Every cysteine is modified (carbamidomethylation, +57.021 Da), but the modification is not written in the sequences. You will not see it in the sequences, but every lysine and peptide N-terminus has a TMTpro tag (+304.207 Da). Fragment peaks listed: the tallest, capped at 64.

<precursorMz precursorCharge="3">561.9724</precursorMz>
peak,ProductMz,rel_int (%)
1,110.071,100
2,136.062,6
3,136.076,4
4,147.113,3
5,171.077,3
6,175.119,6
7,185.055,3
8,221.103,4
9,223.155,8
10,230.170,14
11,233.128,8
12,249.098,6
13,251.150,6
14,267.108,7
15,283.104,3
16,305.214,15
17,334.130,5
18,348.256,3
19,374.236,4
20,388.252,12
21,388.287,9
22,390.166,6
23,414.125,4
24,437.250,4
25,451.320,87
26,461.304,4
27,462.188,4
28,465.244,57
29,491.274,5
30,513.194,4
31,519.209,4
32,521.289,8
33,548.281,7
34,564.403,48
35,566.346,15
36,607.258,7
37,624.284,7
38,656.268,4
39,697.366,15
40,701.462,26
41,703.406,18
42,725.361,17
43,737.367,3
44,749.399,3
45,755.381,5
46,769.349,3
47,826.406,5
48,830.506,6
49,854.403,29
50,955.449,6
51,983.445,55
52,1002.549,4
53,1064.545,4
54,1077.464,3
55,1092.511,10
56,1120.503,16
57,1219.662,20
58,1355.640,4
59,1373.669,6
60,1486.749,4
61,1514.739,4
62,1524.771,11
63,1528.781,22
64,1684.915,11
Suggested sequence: CPYEEHIK
Match confidence: confident
Chemical formula: C63[13C]14H120N14[15N]4O21S | Calculated mass: 1682.8947 Da | Matched intensity: 69% | Bond coverage: 6 of 7 | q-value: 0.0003 | Protein: Albumin (Alb, P02770) | Position in protein: 58-65 | Neutral mass: 1682.895 Da | Stretches of unproven order: P2-Y3
Peak labels:
mz,ion
451.32,y(1)
564.40,y(2)
701.46,y(3)
830.51,y(4)
1219.66,y(7)
465.24,b(1)
725.36,b(3)
854.40,b(4)
983.45,b(5)
1120.50,b(6)
437.25,a(1)
697.37,a(3)
826.41,a(4)
955.45,a(5)
1092.51,a(6)
223.16,int(HI-CO)
249.10,int(EH-H2O)
251.15,int(HI)
267.11,int(EH)
390.17,int(PYE)
519.21,int(PYEE)
656.27,int(PYEEH)
769.35,int(PYEEHI)
110.07,imm(H)
136.08,imm(Y)
305.21,intact tag

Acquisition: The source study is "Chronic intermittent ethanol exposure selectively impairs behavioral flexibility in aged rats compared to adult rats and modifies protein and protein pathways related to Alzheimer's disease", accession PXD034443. Sample organism: Rattus norvegicus. Sample conditions: material: hippocampus; time: young adult (8 weeks old at start); extract: phosphopeptide enrichment; tmt mix: ethanol gavage and water gavage rats; fraction: 3. Proteolytic enzyme: trypsin. Instrument of acquisition: Q Exactive HF.